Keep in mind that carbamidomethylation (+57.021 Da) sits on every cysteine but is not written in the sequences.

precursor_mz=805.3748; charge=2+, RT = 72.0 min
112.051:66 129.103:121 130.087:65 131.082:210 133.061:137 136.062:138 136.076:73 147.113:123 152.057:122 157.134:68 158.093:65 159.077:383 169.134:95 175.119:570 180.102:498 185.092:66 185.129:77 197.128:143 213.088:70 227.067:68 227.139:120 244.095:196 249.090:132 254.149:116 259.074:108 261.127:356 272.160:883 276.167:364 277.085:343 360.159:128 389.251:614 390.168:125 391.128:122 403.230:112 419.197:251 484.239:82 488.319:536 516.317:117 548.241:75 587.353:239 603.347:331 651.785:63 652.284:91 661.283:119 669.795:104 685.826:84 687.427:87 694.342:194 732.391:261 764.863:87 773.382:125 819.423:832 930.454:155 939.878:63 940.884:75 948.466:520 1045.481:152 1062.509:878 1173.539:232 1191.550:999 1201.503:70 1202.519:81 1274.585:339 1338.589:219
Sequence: SALM[Oxidation]ENESEDVLTR
Match confidence: 99%
Lower-ranked matches: -
Modifications: oxidation on M4; Formula: C64H108N18O28S; Precursor mass error: +3.1 ppm; Share of listed intensity explained: 75%; Cleavages seen: 12 of 13; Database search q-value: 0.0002; Source protein: Long-chain-fatty-acid--CoA ligase (acs-5, Q9XWD1); Position in protein: 54-67; Order not shown by the fragments: S1-A2
Marked peaks: 131.08 is a2, 157.13 is int(AL-28), 158.09 is y1-17, 159.08 is b2, 175.12 is y1, 185.13 is int(AL), 244.10 is int(EN), 249.09 is int(M[Oxidation]E-28), 254.15 is b3-18, 259.07 is int(M[Oxidation]E-18), 261.13 is int(LM[Oxidation]), 272.16 is b3, 276.17 is y2, 277.09 is int(M[Oxidation]E), 389.25 is y3, 390.17 is int(LM[Oxidation]E), 391.13 is int(M[Oxidation]EN), 419.20 is b4, 484.24 is b5-64, 488.32 is y4, 548.24 is b5, 603.35 is y5, 661.28 is y11-17(2+), 669.80 is y11(2+), 732.39 is y6, 819.42 is y7, 930.45 is y8-18, 948.47 is y8, 1045.48 is y9-17, 1062.51 is y9, 1173.54 is y10-18, 1191.55 is y10, 1274.59 is y11-64, 1338.59 is y11

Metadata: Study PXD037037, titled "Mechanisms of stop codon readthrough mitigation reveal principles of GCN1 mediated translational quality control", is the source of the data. The study covers Caenorhabditis elegans and Homo sapiens. The protease used was trypsin. Which instrument and fragmentation? Q Exactive HF and HCD.